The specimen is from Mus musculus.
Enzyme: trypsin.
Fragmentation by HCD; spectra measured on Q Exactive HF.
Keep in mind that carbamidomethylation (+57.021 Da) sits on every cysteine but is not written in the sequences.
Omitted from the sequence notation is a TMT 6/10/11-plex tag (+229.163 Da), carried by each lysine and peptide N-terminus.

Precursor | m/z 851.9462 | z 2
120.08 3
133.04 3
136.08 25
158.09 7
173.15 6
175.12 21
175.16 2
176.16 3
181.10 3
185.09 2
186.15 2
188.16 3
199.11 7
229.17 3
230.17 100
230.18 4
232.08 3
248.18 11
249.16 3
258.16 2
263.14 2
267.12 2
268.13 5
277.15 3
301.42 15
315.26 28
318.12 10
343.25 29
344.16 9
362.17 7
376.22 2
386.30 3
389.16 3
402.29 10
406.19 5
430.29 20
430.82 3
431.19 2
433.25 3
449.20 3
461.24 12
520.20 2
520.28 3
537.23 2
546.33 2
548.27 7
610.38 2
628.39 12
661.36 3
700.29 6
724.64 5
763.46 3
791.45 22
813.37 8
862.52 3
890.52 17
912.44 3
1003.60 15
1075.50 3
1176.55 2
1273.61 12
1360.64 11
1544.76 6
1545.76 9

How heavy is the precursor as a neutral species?
1701.878 Da = 2 × (m/z − 1.00728).

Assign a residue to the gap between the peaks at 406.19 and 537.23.
The gap comes to 131.04. The residue that fits is methionine (M), residue mass 131.04.

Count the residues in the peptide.
Number of residues: 12.

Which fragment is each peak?
175.12 y1 +R | 406.19 y3 +AC | 537.23 y4 +M | 700.29 y5 +Y | 813.37 y6 +L | 912.44 y7 +V | 1075.50 y8 +Y | 1176.55 y9 +T | 1273.61 y10 +P | 1360.64 y11 +S | 343.25 b1 +L | 430.29 b2 +S | 628.39 b4 +PT | 791.45 b5 +Y | 890.52 b6 +V | 1003.60 b7 +L | 158.09 y1-NH3 | 318.12 y2-NH3 | 389.16 y3-NH3 | 520.20 y4-NH3 | 610.38 b4-H2O | 315.26 a1 | 402.29 a2 | 763.46 a5 | 862.52 a6 | 181.10 internal PT-H2O | 185.09 internal SP | 199.11 internal PT | 232.08 internal AC | 249.16 internal LY-CO | 263.14 internal YV | 277.15 internal LY | 344.16 internal PTY-H2O | 362.17 internal PTY | 376.22 internal YVL | 449.20 internal SPTY | 461.24 internal PTYV | 133.04 Imm-C(cam) | 136.08 Imm-Y | 230.17 intact tag

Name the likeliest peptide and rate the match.
LSPTYVLYMACR
Est. probability: 99%